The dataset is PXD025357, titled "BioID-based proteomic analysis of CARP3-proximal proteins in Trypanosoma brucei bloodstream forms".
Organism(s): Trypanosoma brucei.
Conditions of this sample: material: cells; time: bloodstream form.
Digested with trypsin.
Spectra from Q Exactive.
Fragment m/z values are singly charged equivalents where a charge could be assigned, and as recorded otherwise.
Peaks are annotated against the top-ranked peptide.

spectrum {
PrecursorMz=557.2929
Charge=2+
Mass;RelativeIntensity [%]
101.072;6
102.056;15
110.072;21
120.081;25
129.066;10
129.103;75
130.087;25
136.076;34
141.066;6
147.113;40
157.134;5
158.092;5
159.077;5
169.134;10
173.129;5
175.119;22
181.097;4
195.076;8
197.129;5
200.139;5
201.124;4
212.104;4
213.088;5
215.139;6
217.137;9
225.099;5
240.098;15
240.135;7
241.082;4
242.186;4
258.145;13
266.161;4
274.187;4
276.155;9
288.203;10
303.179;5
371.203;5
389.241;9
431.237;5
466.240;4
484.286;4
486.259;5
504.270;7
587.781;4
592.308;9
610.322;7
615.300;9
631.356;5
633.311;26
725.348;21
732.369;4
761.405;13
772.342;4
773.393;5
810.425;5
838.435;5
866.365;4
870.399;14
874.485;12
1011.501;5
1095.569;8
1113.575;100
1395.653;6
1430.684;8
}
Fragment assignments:
101.072 → immonium Q
102.056 → immonium E
129.103 → y1-H2O
130.087 → y1-NH3
147.113 → y1
212.104 → a2
240.098 → b2
258.145 → y2-H2O
276.155 → y2
389.241 → y3
486.259 → y4-H2O
504.270 → y4
592.308 → b5-H2O
610.322 → b5
615.300 → y5-H2O
633.311 → y5
725.348 → b6
761.405 → y6
838.435 → b7
874.485 → y7
1113.575 → p
Peptide matches: {"[Gln->pyro-Glu]-QQLKEDLEK": "high, 99%"}
Chemical formula: C48H80N12O18 | Explained intensity: 56% | Bond coverage: 7 of 8 | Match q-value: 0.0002 | Neutral mass: 1112.571 Da